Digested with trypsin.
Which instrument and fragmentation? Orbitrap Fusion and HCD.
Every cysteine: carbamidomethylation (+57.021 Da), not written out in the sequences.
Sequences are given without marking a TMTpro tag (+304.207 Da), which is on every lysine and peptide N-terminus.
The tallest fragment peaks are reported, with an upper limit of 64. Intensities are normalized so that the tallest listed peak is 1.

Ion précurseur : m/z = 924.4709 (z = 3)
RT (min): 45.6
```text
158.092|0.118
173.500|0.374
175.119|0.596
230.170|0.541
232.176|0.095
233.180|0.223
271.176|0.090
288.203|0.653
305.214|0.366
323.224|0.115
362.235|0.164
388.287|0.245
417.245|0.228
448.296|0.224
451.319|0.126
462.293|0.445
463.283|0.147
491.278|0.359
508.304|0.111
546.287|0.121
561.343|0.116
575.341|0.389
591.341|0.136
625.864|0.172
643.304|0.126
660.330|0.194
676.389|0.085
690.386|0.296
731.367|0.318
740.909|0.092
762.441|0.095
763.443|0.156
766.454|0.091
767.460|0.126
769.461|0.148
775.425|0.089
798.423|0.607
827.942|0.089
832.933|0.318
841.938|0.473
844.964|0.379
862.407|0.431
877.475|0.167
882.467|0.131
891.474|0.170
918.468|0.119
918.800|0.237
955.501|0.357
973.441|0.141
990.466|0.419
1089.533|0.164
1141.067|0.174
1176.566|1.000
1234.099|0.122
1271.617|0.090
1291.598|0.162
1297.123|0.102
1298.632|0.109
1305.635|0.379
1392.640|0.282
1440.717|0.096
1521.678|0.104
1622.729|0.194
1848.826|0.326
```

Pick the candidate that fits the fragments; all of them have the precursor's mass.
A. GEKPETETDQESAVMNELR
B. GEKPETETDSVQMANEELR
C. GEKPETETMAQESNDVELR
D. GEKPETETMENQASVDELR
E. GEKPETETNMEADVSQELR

Choose B, GEKPETETDSVQMANEELR. Counting the matched b and y ions gives 18 for A, 27 for B, 18 for C, 16 for D and 16 for E.

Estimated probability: 0.99
What each peak is: y1-NH3 = 158.092, y1 = 175.119, y2-NH3 = 271.176, y2 = 288.203, cleaved tag = 305.214, b1 = 362.235, y3 = 417.245, b3 2+ = 462.293, a2 = 463.283, b2 = 491.278, y4 = 546.287, b5 2+ = 575.341, b6 2+ = 625.864, y5-NH3 = 643.304, y5 = 660.330, b7 2+ = 690.386, y6 = 731.367, b8 2+ = 740.909, b9 2+ = 798.423, b10-H2O 2+ = 832.933, b10 2+ = 841.938, y7 = 862.407, b11-H2O 2+ = 882.467, b11 2+ = 891.474, precursor-H2O 3+ = 918.468, precursor-NH3 3+ = 918.800, b12 2+ = 955.501, y8-NH3 = 973.441, y8 = 990.466, y9 = 1089.533, y17 2+ = 1141.067, y10 = 1176.566, b17-NH3 2+ = 1234.099, y11 = 1291.598, y12 = 1392.640, y13 = 1521.678, y14 = 1622.729, y16 = 1848.826